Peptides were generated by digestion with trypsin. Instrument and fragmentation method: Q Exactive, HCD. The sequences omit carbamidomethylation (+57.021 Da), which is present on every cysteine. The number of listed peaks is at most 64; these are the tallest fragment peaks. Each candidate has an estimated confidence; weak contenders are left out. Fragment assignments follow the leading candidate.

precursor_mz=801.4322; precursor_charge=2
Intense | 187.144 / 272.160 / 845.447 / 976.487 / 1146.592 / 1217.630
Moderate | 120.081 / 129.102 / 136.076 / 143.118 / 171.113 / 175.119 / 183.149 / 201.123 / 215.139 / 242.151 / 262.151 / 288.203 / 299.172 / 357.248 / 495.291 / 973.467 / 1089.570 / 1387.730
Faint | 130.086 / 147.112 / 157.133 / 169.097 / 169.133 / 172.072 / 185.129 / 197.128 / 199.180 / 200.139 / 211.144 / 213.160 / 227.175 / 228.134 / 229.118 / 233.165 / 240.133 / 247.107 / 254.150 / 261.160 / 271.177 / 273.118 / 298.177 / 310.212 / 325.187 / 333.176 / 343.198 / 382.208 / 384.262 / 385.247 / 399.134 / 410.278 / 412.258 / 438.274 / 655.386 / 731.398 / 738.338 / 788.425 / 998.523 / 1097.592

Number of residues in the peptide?
The peptide has 16 residues.

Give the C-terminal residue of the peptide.
Arginine, written R.

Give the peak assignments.
143.118 = int(IG-CO), 157.133 = int(IA-CO), 171.113 = int(IG), 175.119 = y1, 185.129 = int(IA), 187.144 = a2, 197.128 = b2-H2O, 200.139 = int(LN-CO), 215.139 = b2, 228.134 = int(LN), 242.151 = int(GIA), 254.150 = b3-H2O, 271.177 = y2-NH3, 272.160 = b3, 288.203 = y2, 299.172 = int(GIAG), 357.248 = a4, 385.247 = b4, 438.274 = b5-H2O, 495.291 = b6-H2O, 731.398 = y6, 788.425 = y7, 845.447 = y8, 976.487 = y9, 1089.570 = y10, 1146.592 = y11, 1217.630 = y12, 1387.730 = y14

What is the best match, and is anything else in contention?
* TIGIAGIMGGLNSEIR 0.90

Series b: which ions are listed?
b2, b3 and b4.